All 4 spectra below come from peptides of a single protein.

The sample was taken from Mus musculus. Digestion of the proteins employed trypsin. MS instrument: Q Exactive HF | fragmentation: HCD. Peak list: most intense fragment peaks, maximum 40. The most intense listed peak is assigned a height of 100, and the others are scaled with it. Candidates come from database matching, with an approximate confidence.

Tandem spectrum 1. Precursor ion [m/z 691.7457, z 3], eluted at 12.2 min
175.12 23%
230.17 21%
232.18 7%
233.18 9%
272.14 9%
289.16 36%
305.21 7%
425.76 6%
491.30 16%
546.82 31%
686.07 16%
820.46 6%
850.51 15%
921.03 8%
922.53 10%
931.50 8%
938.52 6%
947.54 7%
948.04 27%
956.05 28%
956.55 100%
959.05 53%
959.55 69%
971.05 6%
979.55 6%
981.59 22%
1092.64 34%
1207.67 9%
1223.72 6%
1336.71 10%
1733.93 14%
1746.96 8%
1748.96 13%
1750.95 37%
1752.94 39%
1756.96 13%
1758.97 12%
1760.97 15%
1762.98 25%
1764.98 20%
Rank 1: (+304.21)-K(+304.21)EDIEK(+304.21)ENR - 99%
Peak labels:
mz,ion
175.12,y1
289.16,y2
850.51,y4
425.76,y4++
979.55,y5
1092.64,y6
546.82,y6++
1207.67,y7
1336.71,y8
981.59,b3
491.30,b3++
1223.72,b5
272.14,y2-NH3
686.07,p-NH3+++
305.21,cleaved tag

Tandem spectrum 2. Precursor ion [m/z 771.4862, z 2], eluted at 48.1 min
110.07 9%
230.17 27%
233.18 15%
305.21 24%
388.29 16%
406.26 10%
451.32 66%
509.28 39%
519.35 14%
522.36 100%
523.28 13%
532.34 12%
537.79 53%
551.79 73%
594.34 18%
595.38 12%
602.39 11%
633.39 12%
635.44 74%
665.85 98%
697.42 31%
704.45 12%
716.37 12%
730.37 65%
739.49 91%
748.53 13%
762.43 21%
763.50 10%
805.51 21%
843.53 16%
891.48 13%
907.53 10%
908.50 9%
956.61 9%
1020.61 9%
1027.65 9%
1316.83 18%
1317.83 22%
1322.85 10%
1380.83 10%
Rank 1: (+304.21)-TLM(+15.99)LQIAK(+304.21) - 99%
Peak labels:
mz,ion
451.32,y1
522.36,y2
635.44,y3
763.50,y4
406.26,b1
519.35,b2
907.53,b5
1020.61,b6
602.39,b3-CH4SO
843.53,b5-CH4SO
956.61,b6-CH4SO
1027.65,b7-CH4SO
739.49,p-CH4SO++
305.21,cleaved tag

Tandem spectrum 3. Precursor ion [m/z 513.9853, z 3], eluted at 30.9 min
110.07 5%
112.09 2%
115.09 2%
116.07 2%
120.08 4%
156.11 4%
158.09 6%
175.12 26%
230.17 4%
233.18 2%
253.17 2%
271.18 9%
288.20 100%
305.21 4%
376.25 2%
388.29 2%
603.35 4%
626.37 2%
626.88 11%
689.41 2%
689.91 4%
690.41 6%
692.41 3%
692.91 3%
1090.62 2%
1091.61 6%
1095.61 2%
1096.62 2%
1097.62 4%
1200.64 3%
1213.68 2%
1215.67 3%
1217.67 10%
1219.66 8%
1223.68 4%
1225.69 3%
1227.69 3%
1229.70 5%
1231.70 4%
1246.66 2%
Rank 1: (+304.21)-AK(+304.21)ESLDLR - 95%
Peak labels:
mz,ion
175.12,y1
288.20,y2
603.35,y5
376.25,b1
626.88,b6++
158.09,y1-NH3
271.18,y2-NH3
112.09,imm(R-NH3)
305.21,cleaved tag

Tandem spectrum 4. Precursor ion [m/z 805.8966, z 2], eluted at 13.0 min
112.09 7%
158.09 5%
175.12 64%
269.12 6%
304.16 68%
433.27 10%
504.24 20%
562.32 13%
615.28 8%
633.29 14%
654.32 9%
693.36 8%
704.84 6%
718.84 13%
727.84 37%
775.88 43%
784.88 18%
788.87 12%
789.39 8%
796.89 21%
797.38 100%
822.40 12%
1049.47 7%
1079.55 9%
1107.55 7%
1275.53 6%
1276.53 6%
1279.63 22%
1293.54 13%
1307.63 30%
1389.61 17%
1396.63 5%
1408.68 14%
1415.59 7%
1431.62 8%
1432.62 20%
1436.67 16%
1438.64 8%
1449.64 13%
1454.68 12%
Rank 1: (+304.21)-QEMEREAEER - 99%
Peak labels:
mz,ion
175.12,y1
304.16,y2
504.24,y4
633.29,y5
789.39,y6
1049.47,y8
433.27,b1
562.32,b2
693.36,b3
822.40,b4
1107.55,b6
1307.63,b8
654.32,b8++
1436.67,b9
718.84,b9++
158.09,y1-NH3
615.28,y5-H2O
1079.55,a6
1279.63,a8
796.89,p-H2O++
797.38,p-NH3++
112.09,imm(R-NH3)

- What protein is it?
  Troponin I, cardiac muscle (Tnni3, P48787).

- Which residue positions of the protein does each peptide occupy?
  TLMLQIAK (52-59), QEMEREAEER (60-69), AKESLDLR (164-171), KEDIEKENR (179-187).

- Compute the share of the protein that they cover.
  17% (35 of 211 residues).